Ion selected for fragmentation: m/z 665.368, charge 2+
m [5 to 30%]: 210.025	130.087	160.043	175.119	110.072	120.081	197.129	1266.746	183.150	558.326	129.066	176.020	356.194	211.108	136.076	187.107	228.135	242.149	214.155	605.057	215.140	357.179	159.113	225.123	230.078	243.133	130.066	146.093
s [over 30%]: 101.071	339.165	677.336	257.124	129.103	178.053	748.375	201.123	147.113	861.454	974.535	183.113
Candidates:
  GAQVLLAGPQGYR (99%)
Mods: none; Molecular formula: C59H96N18O17; Calculated mass: 1328.7201 Da; Intensity explained: 47%; Cleavages seen: 7 of 12; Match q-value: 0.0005; Measured neutral mass: 1328.721 Da; Order taken from the database: G1-A2, G8-Y12
Assignments:
  101.071 a2
  339.165 b4-NH3
  677.336 y6
  257.124 b3
  748.375 y7
  861.454 y8
  974.535 y9
  175.119 y1
  129.066 b2
  356.194 b4
  136.076 immonium Y
  228.135 internal QV
  242.149 internal LAG

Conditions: For digestion, trypsin was used. Recorded on Orbitrap Fusion. Fragments with a clear isotope pattern were recalculated as singly charged ions.